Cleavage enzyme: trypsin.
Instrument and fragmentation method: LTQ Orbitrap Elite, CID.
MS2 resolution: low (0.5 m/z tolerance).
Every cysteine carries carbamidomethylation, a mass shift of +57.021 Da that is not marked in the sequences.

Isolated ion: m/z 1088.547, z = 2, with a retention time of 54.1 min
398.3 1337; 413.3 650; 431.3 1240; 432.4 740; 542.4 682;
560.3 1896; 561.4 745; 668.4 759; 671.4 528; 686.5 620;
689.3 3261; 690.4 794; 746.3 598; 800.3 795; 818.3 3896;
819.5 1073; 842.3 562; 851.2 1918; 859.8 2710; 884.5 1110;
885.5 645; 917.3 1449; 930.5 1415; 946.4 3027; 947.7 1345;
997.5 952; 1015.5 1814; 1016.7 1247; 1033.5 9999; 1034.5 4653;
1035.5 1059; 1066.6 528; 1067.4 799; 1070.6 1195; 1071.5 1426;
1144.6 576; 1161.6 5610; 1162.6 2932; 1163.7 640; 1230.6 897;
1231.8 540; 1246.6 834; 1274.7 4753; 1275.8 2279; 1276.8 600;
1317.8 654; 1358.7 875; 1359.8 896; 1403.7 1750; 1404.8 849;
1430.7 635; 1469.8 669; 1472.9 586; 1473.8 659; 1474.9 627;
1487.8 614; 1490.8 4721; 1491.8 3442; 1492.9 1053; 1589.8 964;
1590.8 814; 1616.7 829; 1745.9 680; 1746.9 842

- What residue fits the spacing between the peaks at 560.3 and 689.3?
  The residue mass of glutamate (E) is 129.0, which matches the gap of 129.0.

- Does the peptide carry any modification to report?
  No, none.

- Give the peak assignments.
  y3 +QQR at 431.3, y4 +E at 560.3, y5 +E at 689.3, y6 +E at 818.3, y7 +K at 946.4, y8 +S at 1033.5, y9 +K at 1161.6, y10 +L at 1274.7, y11 +E at 1403.7, y12 +S at 1490.8, y13 +V at 1589.8, y14^2 +Q at 859.8, b6 at 686.5, b9 +SEL at 1015.5, b11 +KS at 1230.6, b12 +K at 1358.7, b13 +E at 1487.8, b14 +E at 1616.7, b15 +E at 1745.9, y3-18 at 413.3, y4-18 at 542.4, y6-18 at 800.3, y9-17 at 1144.6, y12-17 at 1473.8, b6-18 at 668.4, b8-18 at 884.5, b9-18 at 997.5, b13-18 at 1469.8, y4 13C at 561.4, y5 13C at 690.4, y6 13C at 819.5, b8-18 13C at 885.5, b9 13C at 1016.7, y8 13C at 1034.5, y9 13C at 1162.6, y10 13C at 1275.8, b12 13C at 1359.8, y11 13C at 1404.8, y12-17 13C at 1474.9, y12 13C at 1491.8, y13 13C at 1590.8, b15 13C at 1746.9

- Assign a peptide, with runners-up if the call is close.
  TLEDQVSELKSKEEEQQR
Match probability: 0.99

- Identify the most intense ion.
  Assignment for m/z 1033.5: y8, i.e. the last 8 residues (SKEEEQQR), charge 1+.

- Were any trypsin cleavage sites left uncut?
  It contains 2, located after K10 and K12.

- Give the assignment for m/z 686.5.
  mz=686.5; ion=b6; description=the first 6 residues (TLEDQV), charge 1+